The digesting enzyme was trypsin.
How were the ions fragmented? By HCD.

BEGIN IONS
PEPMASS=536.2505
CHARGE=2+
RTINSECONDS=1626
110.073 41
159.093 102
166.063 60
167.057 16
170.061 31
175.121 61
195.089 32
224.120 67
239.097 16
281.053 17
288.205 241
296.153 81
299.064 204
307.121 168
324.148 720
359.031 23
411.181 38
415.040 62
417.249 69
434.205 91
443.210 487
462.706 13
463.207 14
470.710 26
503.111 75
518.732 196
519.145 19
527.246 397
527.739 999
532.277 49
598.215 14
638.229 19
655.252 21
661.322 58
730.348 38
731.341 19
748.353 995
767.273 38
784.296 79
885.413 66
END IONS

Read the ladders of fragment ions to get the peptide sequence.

The neutral mass of the precursor (m/z 536.2505, 2+) is 1070.486 Da.

y ions in order from the C-terminus, measured from water plus a proton (19.018):
y1 175.121: +156.103 = R
y2 288.205: +113.084 = L/I
y3 417.249: +129.044 = E
y4 532.277: +115.028 = D
y5 661.322: +129.045 = E
y6 748.353: +87.031 = S
y7 885.413: +137.060 = H
End of the y ladder to MH+: 186.08 = W

Stepping through the b ions from the N-terminus, beginning from a proton (1.007):
b2 324.148: +323.141 = a mass that would fit H + W
b3 411.181: +87.033 = S
b5 655.252: +244.071 = a mass that would fit D + E, or M(+15.99) + P
b6 784.296: +129.044 = E
The whole peptide (MH+ - H2O) lies 269.19 above the last b ion, matching a mass that would fit L/I + R

The match is WHSEDEIR (calculated mass 1070.478 Da). Note that the steps do not separate L from I.

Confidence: 99%
Ion assignments:
  110.073 imm. H
  159.093 imm. W
  175.121 y_1
  288.205 y_2
  296.153 a_2
  324.148 b_2
  411.181 b_3
  417.249 y_3
  434.205 y_7-H2O++
  443.210 y_7++
  527.246 p-H2O++
  527.739 p-NH3++
  532.277 y_4
  655.252 b_5
  661.322 y_5
  730.348 y_6-H2O
  748.353 y_6
  784.296 b_6
  885.413 y_7